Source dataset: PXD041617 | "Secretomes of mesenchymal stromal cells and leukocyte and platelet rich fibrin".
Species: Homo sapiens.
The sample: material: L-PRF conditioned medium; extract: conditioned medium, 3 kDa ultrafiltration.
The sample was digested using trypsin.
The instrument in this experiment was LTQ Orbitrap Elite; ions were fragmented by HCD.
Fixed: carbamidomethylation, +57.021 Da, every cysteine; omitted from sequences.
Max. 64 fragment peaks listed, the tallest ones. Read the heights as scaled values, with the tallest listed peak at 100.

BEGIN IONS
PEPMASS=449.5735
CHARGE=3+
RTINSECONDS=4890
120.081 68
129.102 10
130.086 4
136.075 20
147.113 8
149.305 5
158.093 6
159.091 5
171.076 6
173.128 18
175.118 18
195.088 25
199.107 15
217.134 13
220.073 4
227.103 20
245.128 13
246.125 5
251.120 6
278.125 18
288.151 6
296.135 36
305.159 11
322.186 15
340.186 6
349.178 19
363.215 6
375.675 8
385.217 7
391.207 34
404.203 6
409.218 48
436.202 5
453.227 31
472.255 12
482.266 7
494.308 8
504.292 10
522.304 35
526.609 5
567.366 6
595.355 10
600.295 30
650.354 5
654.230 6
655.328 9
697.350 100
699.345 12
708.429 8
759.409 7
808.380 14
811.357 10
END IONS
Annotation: 120.081 imm F; 158.093 y1-NH3; 175.118 y1; 195.088 b2; 217.134 PF-CO internal; 245.128 PF internal; 278.125 b3-H2O; 296.135 b3; 305.159 y2-NH3; 322.186 y2; 349.178 y5(2+); 391.207 b4-H2O; 409.218 b4; 436.202 y3-NH3; 453.227 y3; 494.308 a5; 504.292 b5-H2O; 522.304 b5; 600.295 y4; 650.354 b6; 697.350 y5; 808.380 y6-NH3
Proposed sequence: GHTLIQPFMFR
Conf.: 99%
Mods: none
Formula: C63H95N17O14S
Theoretical neutral mass: 1345.6965 Da
Share of listed intensity explained: 69%
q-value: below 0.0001
Protein's organism: Homo sapiens
Precursor neutral mass: 1345.699 Da
Specificity: one end was not made by the enzyme
Order not shown by the fragments: G1-H2